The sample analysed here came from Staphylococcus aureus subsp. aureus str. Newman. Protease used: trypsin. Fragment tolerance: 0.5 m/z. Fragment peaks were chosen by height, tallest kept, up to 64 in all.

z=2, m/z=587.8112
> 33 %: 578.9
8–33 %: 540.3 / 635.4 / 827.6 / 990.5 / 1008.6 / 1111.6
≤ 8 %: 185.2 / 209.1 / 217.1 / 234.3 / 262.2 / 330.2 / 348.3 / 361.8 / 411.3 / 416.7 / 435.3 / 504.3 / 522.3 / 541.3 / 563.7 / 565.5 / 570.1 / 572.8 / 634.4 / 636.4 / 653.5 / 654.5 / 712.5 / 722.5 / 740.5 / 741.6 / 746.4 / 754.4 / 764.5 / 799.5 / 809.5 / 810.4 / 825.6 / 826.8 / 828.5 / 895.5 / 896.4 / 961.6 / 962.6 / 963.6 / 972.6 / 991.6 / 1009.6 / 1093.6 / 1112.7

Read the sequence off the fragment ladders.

Given a precursor m/z of 587.8112 and a charge of 2+, the neutral mass equals 1173.608 Da.

y ladder from the C-terminus, baseline water + proton = 19.018:
y ion 185.2: +166.2 = a gap, left open
y ion 348.3: +163.1 = Y
y ion 435.3: +87.0 = S
y ion 635.4: +200.1 = a gap that may be A + E, or L/I + S, or T + V (this step gives no order)
y ion 764.5: +129.1 = E
y ion 895.5: +131.0 = M
y ion 1008.6: +113.1 = L/I
What remains between the final y ion and the whole peptide (MH+)? 166.0 = a gap, left open

The b-ion series, read from the N-terminus, with a start of 1.007 (one proton):
b ion 411.3: +410.3 = a gap, left open
b ion 540.3: +129.0 = E
b ion 653.5: +113.2 = L/I
b ion 740.5: +87.0 = S
b ion 827.6: +87.1 = S
b ion 990.5: +162.9 = Y
Delta mass, final b ion to full peptide (MH+ minus water): 166.1 = a gap, left open

Sequence with mass gaps: [166.0 Da]LMELSSY[166.2 Da]. Each L may be isoleucine.

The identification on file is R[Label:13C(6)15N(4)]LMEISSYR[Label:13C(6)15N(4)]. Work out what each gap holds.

166.0: R[Label:13C(6)15N(4)], 166.109 by calculation
166.2: R[Label:13C(6)15N(4)], 166.109 by calculation
The whole peptide comes to 1173.608 Da, against 1173.608 measured.

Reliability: almost certain
Annotation: y1 185.2; y2-H2O 330.2; y2 348.3; b3 411.3; y3 435.3; y4-H2O 504.3; b4 540.3; b4 M+1 541.3; prec-H2O^2 578.9; y5 635.4; b5 653.5; b5 M+1 654.5; b6-H2O 722.5; b6 740.5; b6 M+1 741.6; y6 764.5; b7-H2O 809.5; b7 827.6; b7 M+1 828.5; y7 895.5; y7 M+1 896.4; a8 962.6; b8-H2O 972.6; b8 990.5; y8 1008.6; y8 M+1 1009.6